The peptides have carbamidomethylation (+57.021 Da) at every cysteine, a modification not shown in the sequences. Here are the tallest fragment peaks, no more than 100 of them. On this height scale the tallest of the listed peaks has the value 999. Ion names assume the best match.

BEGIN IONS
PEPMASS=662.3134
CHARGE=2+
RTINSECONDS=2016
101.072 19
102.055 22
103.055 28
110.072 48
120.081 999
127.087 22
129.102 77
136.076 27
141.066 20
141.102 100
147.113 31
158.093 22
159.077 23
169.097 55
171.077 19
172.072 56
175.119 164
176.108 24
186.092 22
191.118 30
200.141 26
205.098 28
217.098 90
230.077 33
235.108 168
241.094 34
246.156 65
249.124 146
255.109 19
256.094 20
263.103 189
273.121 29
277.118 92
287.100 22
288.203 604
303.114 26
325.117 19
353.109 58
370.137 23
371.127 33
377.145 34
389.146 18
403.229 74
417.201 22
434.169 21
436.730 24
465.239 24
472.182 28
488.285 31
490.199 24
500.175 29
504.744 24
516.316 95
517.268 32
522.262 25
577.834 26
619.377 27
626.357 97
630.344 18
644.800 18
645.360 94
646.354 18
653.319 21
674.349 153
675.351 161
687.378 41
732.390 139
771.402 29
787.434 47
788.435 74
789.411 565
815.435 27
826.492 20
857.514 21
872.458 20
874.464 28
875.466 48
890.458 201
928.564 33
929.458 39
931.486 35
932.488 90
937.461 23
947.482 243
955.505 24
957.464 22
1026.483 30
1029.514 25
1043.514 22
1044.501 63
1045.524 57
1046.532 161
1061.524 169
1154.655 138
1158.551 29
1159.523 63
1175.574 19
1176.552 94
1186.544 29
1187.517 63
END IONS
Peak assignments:
175.119	y1
288.203	y2
403.229	y3
516.316	y4
645.360	y5
732.390	y6
789.411	y7
890.458	y8
947.482	y9
1061.524	y10
1176.552	y11
263.103	b2
377.145	b3
434.169	b4
158.093	y1-NH3
771.402	y7-H2O
436.730	y8-H2O^2+
465.239	y9-H2O^2+
1043.514	y10-H2O
1044.501	y10-NH3
522.262	y10-H2O^2+
1158.551	y11-H2O
1159.523	y11-NH3
235.108	a2
141.066	int GT-H2O
159.077	int GT
172.072	int NG
230.077	int DN
255.109	int NGT-H2O
273.121	int NGT
287.100	int DNG
102.055	imm(E)
120.081	imm(F)
Proposed peptide: FDNGTGSELDLR - 99%
Mods: none
Formula: C55H86N16O22
Calculated monoisotopic mass: 1322.6103 Da
Backbone bonds with an ion: 11 of 11
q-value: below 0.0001
Measured neutral mass: 1322.612 Da
Order not fixed by the main ion series: none

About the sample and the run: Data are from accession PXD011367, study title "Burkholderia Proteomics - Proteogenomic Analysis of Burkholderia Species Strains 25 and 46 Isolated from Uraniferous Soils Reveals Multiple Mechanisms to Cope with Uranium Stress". The sample analysed here came from Burkholderia sp. H5.7(2011). The sample: strain: SRS-46; genome: SAMN08567954; material: cells; treatment: untreated (no uranium); dose: 0 µM uranium; time: 1 day; medium: 4 M medium with 0.04% yeast extract. Digestion of the proteins employed trypsin. MS instrument: Q Exactive.